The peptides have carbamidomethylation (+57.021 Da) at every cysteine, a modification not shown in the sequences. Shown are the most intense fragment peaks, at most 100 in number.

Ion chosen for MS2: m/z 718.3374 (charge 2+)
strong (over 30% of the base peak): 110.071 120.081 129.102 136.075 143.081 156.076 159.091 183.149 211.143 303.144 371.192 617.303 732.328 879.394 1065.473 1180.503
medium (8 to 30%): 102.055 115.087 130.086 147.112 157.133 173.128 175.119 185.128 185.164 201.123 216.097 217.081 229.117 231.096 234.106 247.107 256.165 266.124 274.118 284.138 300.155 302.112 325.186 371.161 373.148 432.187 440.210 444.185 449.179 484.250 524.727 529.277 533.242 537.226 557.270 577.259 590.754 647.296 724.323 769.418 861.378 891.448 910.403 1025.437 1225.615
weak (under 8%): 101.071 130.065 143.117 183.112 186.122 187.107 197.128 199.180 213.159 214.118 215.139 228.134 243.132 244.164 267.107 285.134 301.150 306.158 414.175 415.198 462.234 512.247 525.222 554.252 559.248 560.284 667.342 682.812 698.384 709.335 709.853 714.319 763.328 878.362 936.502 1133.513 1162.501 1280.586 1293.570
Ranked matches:
1. AAIDWFDGKEFH [99%]
Share of listed intensity explained: 63%
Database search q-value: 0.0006
Protein: TATA-binding protein-associated factor 2N (TAF15, Q92804)
Position in protein: 298-309
Organism: Homo sapiens
Peak identities:
* 156.076 = y1+
* 303.144 = y2+
* 432.187 = y3+
* 560.284 = y4+
* 617.303 = y5+
* 732.328 = y6+
* 879.394 = y7+
* 1065.473 = y8+
* 533.242 = y8++
* 1180.503 = y9+
* 590.754 = y9++
* 647.296 = y10++
* 682.812 = y11++
* 143.081 = b2+
* 256.165 = b3+
* 371.192 = b4+
* 557.270 = b5+
* 1133.513 = b10+
* 1280.586 = b11+
* 285.134 = y2-H2O+
* 414.175 = y3-H2O+
* 714.319 = y6-H2O+
* 861.378 = y7-H2O+
* 524.727 = y8-NH3++
* 1162.501 = y9-H2O+
* 115.087 = a2+
* 529.277 = a5+
* 709.335 = precursor-H2O++
* 157.133 = int AI-CO
* 185.128 = int AI
* 186.122 = int GK
* 201.123 = int ID-CO
* 229.117 = int ID
* 274.118 = int DW-CO
* 300.155 = int AID
* 301.150 = int DGK
* 302.112 = int DW
* 415.198 = int IDW
* 449.179 = int DWF
* 462.234 = int GKEF
* 102.055 = imm(E)
* 110.071 = imm(H)
* 120.081 = imm(F)
* 159.091 = imm(W)

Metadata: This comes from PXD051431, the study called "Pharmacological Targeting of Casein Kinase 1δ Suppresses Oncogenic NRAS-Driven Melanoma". Source species: Homo sapiens. Recorded for this sample: material: cells; treatment: bait: FLAG-S-USP46; extract: tandem affinity purification (anti-FLAG then S-protein). The protease here was trypsin. Instrument = Q Exactive; fragmentation = HCD.